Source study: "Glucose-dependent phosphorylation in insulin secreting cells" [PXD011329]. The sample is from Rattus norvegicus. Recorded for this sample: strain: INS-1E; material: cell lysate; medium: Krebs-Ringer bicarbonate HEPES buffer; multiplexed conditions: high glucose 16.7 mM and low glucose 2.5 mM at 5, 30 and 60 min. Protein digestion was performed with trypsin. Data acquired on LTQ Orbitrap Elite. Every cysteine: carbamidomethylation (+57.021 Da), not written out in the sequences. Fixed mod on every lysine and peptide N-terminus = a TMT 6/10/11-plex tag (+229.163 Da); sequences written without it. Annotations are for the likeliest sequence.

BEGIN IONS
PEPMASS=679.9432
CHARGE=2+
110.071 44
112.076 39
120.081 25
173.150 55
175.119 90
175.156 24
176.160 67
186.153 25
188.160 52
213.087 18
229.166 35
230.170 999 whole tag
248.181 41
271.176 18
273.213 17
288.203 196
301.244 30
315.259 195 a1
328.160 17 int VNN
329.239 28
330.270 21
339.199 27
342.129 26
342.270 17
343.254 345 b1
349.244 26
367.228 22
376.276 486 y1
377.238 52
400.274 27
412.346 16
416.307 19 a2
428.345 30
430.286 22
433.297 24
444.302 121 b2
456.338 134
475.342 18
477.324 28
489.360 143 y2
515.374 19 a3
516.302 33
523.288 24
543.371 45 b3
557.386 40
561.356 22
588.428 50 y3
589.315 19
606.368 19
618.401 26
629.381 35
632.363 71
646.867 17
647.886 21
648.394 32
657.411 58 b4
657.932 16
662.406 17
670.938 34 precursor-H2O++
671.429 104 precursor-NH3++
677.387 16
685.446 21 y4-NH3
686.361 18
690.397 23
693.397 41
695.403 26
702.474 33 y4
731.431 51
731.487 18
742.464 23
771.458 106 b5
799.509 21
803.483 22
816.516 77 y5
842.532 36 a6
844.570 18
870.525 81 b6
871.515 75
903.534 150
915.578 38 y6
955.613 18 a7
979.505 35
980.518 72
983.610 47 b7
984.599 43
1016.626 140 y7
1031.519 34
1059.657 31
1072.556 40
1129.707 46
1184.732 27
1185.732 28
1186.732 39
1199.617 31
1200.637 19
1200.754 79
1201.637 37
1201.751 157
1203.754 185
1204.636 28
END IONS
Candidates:
1) LTVNNVLK | 0.99
Modifications: only the fixed ones
Theoretical neutral mass: 1357.8699 Da
Error: +1.4 ppm
Explained intensity: 51%
Backbone bonds with an ion: 7 of 7
Protein match: Transferrin receptor protein 1 (Tfrc, Q99376)
Protein positions: 376-383
Organism: Rattus norvegicus
Precursor neutral mass: 1357.872 Da
Order not shown by the fragments: none